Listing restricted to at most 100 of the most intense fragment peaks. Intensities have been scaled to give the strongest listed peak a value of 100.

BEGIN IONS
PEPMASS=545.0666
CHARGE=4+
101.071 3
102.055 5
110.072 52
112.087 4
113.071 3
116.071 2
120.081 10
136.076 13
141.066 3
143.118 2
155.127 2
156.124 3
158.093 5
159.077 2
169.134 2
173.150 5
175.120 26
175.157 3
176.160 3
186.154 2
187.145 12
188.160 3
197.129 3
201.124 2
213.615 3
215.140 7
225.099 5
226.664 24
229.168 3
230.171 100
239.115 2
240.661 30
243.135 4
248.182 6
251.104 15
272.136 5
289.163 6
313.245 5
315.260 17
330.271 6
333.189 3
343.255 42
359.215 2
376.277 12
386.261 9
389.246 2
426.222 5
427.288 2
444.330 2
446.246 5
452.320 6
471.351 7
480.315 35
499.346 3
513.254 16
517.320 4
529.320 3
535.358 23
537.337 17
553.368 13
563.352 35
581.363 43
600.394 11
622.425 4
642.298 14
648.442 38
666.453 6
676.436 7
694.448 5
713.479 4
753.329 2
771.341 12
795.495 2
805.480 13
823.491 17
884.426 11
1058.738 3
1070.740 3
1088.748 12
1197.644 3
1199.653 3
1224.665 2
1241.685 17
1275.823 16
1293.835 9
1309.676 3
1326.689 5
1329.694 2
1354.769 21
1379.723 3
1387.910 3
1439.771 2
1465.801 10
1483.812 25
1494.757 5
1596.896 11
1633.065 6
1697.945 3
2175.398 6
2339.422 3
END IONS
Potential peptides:
1. (tmt)-IHTLELK(tmt)LEESHNR: 0.99
Mods: a TMT 6/10/11-plex tag on the N-terminus and a TMT 6/10/11-plex tag on K7
Formula: C90[13C]8H163N25[15N]2O28
Theoretical neutral mass: 2176.2370 Da
Precursor mass error: +0.1 ppm
Matched intensity: 69%
Bonds covered: 13 of 13
Protein match: Cell cycle and apoptosis regulator protein 2 (CCAR2, Q8N163)
Protein positions: 833-846
Residues whose order the peaks leave open: none
Peak identities:
m/z 230.171: intact tag
m/z 110.072: H immonium
m/z 581.363: b3
m/z 343.255: b1
m/z 480.315: b2
m/z 563.352: b3-H2O
m/z 240.661: b2++
m/z 175.120: y1
m/z 1483.812: y10
m/z 1354.769: y9
m/z 315.260: a1
m/z 823.491: b5
m/z 1241.685: y8
m/z 513.254: y4
m/z 1275.823: b7-H2O
m/z 642.298: y5
m/z 805.480: b5-H2O
m/z 553.368: a3
m/z 771.341: y6
m/z 187.145: internal-TL-CO
m/z 1596.896: y11
m/z 600.394: internal-ELK(tmt)
m/z 884.426: y7
m/z 1465.801: y10-H2O
m/z 1293.835: b7
m/z 471.351: internal-LK(tmt)
m/z 215.140: internal-TL
m/z 676.436: b4-H2O
m/z 289.163: y2
m/z 452.320: a2
m/z 666.453: a4
m/z 158.093: y1-NH3
m/z 694.448: b4
m/z 102.055: E immonium
m/z 426.222: y3
m/z 225.099: internal-SH
m/z 272.136: y2-NH3
m/z 243.135: internal-LE
m/z 713.479: internal-LELK(tmt)
m/z 112.087: R-NH3 immonium
m/z 213.615: y3++
m/z 1697.945: y12
m/z 197.129: internal-TL-H2O
m/z 239.115: internal-HT
m/z 1224.665: y8-NH3
m/z 795.495: a5
m/z 753.329: y6-H2O

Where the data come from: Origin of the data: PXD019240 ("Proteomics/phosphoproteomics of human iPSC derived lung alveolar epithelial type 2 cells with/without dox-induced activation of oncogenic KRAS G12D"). The sample comes from Homo sapiens. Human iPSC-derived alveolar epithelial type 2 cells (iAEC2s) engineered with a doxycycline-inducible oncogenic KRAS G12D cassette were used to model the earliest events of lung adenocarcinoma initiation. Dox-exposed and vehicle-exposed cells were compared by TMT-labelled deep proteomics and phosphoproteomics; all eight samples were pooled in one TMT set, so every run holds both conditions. Conditions of this sample: strain: iPSC line with NKX2-1 GFP and SFTPC tdTomato reporters; material: iPSC-derived alveolar epithelial type 2 cells; genotype: doxycycline-inducible KRAS G12D in AAVS1; extract: whole proteome; tmt mix: doxycycline vs vehicle. Cleaved with trypsin. Acquisition instrument: Q Exactive HF-X. Processing: isotope clusters collapsed and converted to charge 1; other peaks left as measured.